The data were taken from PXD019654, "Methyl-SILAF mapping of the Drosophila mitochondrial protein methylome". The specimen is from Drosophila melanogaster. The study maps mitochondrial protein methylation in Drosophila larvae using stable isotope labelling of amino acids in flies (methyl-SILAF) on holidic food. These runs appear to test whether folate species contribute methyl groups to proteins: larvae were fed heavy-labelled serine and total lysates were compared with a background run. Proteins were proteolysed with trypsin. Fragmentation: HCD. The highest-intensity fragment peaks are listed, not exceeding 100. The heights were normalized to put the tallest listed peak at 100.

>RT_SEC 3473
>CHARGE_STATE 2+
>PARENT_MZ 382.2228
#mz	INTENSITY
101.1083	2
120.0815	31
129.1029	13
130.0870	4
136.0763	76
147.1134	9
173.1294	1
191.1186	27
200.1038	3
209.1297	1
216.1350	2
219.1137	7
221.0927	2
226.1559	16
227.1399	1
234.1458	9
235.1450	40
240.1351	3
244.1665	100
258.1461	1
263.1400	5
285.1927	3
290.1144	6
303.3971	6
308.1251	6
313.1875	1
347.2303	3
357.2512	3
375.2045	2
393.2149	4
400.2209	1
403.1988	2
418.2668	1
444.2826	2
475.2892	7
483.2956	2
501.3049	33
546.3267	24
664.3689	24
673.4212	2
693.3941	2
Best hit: VYGSIPK (0.99)
Precursor mass error: +4.5 ppm | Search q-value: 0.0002 | Taxon: Drosophila melanogaster | Neutral mass: 762.431 Da | Specificity: one end was not made by the enzyme
Ions assigned:
y2+: 244.1665
immonium Y: 136.0763
a2+: 235.1450
y5+: 501.3049
y6+: 664.3689
y2-H2O+: 226.1559
y1-H2O+: 129.1029
y1+: 147.1134
int. YGS: 308.1251
int. YGS-H2O: 290.1144
b2+: 263.1400
y1-NH3+: 130.0870
int. GSI-H2O: 240.1351
y3+: 357.2512
int. YG: 221.0927
immonium K: 101.1083
y5-H2O+: 483.2956
y4+: 444.2826
y2-NH3+: 227.1399
int. GSI: 258.1461